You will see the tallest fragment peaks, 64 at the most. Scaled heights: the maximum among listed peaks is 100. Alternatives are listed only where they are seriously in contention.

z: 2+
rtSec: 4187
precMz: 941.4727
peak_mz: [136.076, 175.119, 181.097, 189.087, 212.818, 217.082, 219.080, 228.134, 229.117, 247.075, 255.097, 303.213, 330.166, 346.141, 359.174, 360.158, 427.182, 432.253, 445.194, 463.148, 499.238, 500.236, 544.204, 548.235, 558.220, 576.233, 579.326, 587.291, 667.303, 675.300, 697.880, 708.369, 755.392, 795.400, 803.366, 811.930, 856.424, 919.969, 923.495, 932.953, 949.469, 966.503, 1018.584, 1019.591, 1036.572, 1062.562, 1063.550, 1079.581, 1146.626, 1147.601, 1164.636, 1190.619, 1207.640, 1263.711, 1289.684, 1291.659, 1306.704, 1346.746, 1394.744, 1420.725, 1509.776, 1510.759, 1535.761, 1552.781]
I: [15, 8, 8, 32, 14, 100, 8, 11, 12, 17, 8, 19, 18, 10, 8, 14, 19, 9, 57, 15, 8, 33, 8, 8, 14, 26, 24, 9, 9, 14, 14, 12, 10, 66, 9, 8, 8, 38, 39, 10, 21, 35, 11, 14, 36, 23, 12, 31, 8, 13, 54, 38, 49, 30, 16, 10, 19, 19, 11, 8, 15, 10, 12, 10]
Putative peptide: SEIDMVQIK(carb)SEFERK
Probability: 0.90
Molecular formula: C80H132N22O28S | Calculated monoisotopic mass: 1880.9302 Da | Precursor error: +0.3 ppm | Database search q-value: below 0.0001 | Protein match: Annexin (DPMN_098065, A0A9D4R6A9) | Protein positions: 286-300 | Observed mass: 1880.931 Da
Fragment ions: [(189.087, "a2"), (217.082, "b2"), (219.080, "int DM-CO"), (228.134, "int VQ"), (229.117, "int ID"), (247.075, "int DM"), (303.213, "y2"), (330.166, "b3"), (346.141, "int DMV"), (359.174, "int MVQ"), (360.158, "int IDM"), (427.182, "b4-H2O"), (432.253, "y3"), (445.194, "b4"), (548.235, "a5"), (558.220, "b5-H2O"), (576.233, "b5"), (579.326, "y4"), (675.300, "b6"), (708.369, "y5"), (795.400, "y6"), (803.366, "b7"), (932.953, "precursor-NH3(2+)"), (949.469, "y7-NH3"), (966.503, "y7"), (1062.562, "y8-NH3"), (1079.581, "y8"), (1190.619, "y9-NH3"), (1207.640, "y9"), (1289.684, "y10-NH3"), (1306.704, "y10"), (1420.725, "y11-NH3"), (1535.761, "y12-NH3"), (1552.781, "y12")]

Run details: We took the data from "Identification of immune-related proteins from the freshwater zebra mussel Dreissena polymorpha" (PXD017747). Derived from Dreissena polymorpha. Proteins were digested with trypsin. The mass spectrometer used for acquisition was Q Exactive HF.